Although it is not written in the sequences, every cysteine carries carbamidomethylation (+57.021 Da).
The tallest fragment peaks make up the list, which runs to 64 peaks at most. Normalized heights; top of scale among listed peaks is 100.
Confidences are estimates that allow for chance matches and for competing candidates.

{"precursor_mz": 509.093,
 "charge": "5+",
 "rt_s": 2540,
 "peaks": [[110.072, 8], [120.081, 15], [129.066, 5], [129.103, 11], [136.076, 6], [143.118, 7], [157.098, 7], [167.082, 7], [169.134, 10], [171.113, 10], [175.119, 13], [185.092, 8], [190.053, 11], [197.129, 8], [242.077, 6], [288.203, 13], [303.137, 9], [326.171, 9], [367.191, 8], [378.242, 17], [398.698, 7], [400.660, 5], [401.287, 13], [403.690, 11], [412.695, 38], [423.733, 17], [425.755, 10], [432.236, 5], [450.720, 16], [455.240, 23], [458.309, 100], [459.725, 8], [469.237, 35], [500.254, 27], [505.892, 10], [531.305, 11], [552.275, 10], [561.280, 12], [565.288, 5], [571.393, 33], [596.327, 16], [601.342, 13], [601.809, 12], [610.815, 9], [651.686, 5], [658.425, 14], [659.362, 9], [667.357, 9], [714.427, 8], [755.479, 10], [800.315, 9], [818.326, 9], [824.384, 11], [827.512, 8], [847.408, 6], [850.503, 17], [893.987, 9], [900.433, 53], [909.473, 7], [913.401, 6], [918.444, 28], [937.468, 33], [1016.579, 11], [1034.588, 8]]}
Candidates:
* RPVHSSCIPSVLKPVEPSLGLLR: 99%
Modified residues: only the fixed ones | Monoisotopic mass: 2540.4261 Da | Intensity explained: 55% | Bond coverage: 12 of 22 | Source protein: PHD and RING finger domain-containing protein 1 (PHRF1, Q9P1Y6) | Residues: 401-423 | Taxon: Homo sapiens | Neutral mass: 2540.429 Da | Order not fixed by the main ion series: R1-C7, P9-S10, K13-E16
Assigned peaks:
110.072 imm(H)
143.118 internal LG-CO
157.098 internal PS-CO
167.082 internal PS-H2O
169.134 internal PV-CO
171.113 internal LG
175.119 y1
185.092 internal PS
197.129 internal PV
288.203 y2
326.171 internal PVE
378.242 y7++
401.287 y3
403.690 b7-H2O++
412.695 b7++
458.309 y4
469.237 b8++
552.275 b10-H2O++
561.280 b10++
571.393 y5
596.327 b16+++
601.809 b11-H2O++
610.815 b11++
658.425 y6
667.357 b12++
755.479 y7
824.384 b7
893.987 b16++
909.473 a8
937.468 b8

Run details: Sample from Homo sapiens. Conditions of this sample: strain: U2OS; material: cells; method: Q Exactive HF; fraction: F6. Digestion protease: trypsin. Fragmentation = HCD.